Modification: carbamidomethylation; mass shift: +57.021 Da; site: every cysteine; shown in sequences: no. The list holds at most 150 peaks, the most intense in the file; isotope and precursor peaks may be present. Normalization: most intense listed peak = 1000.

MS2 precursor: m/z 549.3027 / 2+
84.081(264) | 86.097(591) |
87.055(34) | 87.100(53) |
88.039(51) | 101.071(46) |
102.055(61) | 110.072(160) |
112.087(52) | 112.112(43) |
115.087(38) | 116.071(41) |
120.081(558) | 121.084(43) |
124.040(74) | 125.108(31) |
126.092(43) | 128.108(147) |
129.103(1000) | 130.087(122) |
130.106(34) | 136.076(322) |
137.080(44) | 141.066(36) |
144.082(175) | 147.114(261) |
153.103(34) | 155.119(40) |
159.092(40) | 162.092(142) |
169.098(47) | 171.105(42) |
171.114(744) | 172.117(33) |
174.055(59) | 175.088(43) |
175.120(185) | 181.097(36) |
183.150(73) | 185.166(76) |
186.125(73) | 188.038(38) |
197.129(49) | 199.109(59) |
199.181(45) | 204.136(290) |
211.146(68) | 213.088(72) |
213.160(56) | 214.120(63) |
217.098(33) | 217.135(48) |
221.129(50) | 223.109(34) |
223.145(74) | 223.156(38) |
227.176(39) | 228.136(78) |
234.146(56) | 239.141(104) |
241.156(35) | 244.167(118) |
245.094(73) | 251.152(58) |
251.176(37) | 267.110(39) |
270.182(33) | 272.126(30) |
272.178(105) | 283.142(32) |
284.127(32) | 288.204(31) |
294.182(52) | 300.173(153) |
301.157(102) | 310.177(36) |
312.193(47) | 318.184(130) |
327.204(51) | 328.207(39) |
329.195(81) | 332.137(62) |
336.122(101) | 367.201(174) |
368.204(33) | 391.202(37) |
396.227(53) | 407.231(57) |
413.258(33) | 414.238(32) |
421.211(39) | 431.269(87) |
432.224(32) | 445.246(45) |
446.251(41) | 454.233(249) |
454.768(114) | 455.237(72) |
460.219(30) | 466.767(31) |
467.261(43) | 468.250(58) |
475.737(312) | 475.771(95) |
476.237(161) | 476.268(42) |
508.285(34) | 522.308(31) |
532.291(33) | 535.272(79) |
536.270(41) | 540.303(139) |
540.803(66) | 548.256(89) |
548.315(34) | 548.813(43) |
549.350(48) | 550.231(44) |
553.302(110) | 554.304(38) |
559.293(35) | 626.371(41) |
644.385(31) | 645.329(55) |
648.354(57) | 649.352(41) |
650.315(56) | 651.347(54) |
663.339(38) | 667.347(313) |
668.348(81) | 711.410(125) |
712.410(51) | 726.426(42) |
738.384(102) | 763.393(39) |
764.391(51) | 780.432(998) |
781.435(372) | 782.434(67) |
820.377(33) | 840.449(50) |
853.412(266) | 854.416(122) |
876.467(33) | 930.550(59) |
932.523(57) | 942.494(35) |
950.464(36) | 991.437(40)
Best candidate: [+42.0106]-FKLNVSYGK
Estimated confidence: 80%
Alternatives: FK[+42.0106]LNVSYGK (10%)
Neutral mass: 1096.591 Da
Assignments, taking the likeliest candidate: imm. K-NH3 = 84.081, imm. L/I = 86.097, imm. N = 87.055, imm. L/I isotope = 87.100, imm. F = 120.081, imm. F isotope = 121.084, y1-H2O = 129.103, y1-NH3 = 130.087, y1-H2O isotope = 130.106, imm. Y = 136.076, imm. Y isotope = 137.080, y1 = 147.114, a1 = 162.092, y2-H2O = 186.125, y2 = 204.136, int(NV) = 214.120, int(LN) = 228.136, b2-H2O = 300.173, b2-NH3 = 301.157, b2 = 318.184, int(LNV) = 327.204, y3 = 367.201, y3 isotope = 368.204, b3-H2O = 413.258, b3-NH3 = 414.238, b3 = 431.269, y4 = 454.233, y8++ = 454.768, y4 isotope = 455.237, prec-H2O++ = 540.303, prec-H2O++ isotope = 540.803, y5 = 553.302, y5 isotope = 554.304, b5-H2O = 626.371, b5 = 644.385, y6-NH3 = 650.315, y6 = 667.347, y6 isotope = 668.348, y7 = 780.432, y7 isotope = 781.435, y7 2nd isotope = 782.434, b7-H2O = 876.467

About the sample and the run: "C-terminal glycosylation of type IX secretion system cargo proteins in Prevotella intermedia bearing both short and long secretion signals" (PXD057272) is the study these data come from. The sample derives from Prevotella intermedia ATCC 25611 = DSM 20706. Recorded for this sample: strain: ATCC 25611; medium: brain-heart infusion and tryptic soy broth with hemin, vitamin K and cysteine; time: 24 h growth. Proteins were proteolysed with trypsin. Acquired on Orbitrap Fusion Lumos.